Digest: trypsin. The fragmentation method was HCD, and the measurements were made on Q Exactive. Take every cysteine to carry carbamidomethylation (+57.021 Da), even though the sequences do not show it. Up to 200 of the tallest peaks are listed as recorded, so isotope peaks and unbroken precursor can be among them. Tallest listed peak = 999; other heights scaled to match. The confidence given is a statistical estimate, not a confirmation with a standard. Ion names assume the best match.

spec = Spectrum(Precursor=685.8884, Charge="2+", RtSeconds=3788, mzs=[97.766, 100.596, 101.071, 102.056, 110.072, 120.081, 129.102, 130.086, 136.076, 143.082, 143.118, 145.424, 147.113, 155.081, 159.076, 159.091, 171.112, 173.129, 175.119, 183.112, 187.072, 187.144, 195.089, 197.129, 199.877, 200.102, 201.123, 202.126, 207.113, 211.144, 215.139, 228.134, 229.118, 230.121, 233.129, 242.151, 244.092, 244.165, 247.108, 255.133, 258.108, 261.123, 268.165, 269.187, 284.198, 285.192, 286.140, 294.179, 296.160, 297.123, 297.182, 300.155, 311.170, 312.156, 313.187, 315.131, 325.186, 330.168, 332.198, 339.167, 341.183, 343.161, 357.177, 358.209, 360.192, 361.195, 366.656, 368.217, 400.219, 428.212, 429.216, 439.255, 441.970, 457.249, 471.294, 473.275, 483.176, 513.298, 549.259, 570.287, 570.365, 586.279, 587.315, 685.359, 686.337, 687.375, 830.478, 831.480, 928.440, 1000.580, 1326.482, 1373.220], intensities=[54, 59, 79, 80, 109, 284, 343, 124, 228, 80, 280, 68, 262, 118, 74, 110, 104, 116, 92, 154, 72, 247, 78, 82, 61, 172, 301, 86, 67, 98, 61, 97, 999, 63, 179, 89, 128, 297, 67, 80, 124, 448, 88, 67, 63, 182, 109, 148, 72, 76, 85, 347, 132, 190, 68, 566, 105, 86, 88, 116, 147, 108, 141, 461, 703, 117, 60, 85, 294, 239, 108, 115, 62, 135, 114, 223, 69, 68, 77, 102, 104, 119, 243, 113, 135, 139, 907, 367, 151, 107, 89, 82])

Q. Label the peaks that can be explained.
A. 129.102 y1-H2O | 130.086 y1-NH3 | 136.076 Y immonium | 147.113 y1 | 200.102 internal AAG | 201.123 a2 | 202.126 a2 iso1 | 229.118 b2 | 230.121 b2 iso1 | 242.151 internal AGI | 244.165 y2 | 258.108 internal DAA | 268.165 internal GIP | 300.155 b3 | 313.187 internal AAGI | 315.131 internal DAAG | 325.186 internal INP | 341.183 y3-NH3 | 358.209 y3 | 360.192 internal PYV | 361.195 internal PYV iso1 | 400.219 a5 | 428.212 b5 | 429.216 b5 iso1 | 471.294 y4 | 473.275 internal IPYV | 570.365 y5 | 587.315 internal PYVIN | 830.478 y7 | 831.480 y7 iso1 | 1000.580 y9

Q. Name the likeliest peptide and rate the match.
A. {"LDAAGIPYVINPK": 0.99}